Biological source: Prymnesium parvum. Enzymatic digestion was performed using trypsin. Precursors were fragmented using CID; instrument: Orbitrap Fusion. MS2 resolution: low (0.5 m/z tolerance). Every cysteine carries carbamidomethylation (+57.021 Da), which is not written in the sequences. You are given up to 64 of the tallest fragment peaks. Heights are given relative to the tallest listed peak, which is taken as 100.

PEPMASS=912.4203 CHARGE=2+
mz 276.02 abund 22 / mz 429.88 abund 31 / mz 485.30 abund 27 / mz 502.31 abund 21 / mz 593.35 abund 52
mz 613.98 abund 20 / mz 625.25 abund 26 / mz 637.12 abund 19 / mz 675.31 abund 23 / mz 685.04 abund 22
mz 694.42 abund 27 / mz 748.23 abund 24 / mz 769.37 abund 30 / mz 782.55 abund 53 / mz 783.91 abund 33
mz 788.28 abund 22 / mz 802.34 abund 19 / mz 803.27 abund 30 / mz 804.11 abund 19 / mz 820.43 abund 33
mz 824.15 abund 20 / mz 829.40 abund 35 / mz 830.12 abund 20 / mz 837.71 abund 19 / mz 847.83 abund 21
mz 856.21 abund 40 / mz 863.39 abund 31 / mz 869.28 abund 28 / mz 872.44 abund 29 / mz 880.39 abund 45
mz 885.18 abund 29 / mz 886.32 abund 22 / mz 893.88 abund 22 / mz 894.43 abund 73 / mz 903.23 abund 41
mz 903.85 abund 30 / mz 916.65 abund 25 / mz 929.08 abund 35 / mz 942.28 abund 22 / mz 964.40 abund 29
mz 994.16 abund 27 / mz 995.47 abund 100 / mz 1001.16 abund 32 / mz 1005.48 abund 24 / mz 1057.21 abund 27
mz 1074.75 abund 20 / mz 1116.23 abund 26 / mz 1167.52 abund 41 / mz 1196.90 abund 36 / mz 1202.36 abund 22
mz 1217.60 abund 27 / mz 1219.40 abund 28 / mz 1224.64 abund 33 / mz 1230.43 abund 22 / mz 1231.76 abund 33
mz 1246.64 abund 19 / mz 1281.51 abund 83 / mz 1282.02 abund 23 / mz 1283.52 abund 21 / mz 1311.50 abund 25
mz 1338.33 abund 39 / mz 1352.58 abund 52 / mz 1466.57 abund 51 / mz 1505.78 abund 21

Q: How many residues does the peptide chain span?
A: Length: 18 residues.

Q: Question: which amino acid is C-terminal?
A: Arginine, symbol R.

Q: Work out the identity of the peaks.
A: y5 593.35; y9 995.47; y11 +GD 1167.52; y12 +G 1224.64; y13 +G 1281.51; y14 +A 1352.58; y15 +N 1466.57; y17++ +PF 856.21; b9 829.40; y6-NH3 675.31; parent-H2O++ 903.23

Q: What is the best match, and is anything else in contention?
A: LPFNAGGGDSESVTSETR
Confidence: 99%

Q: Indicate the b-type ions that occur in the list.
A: b9.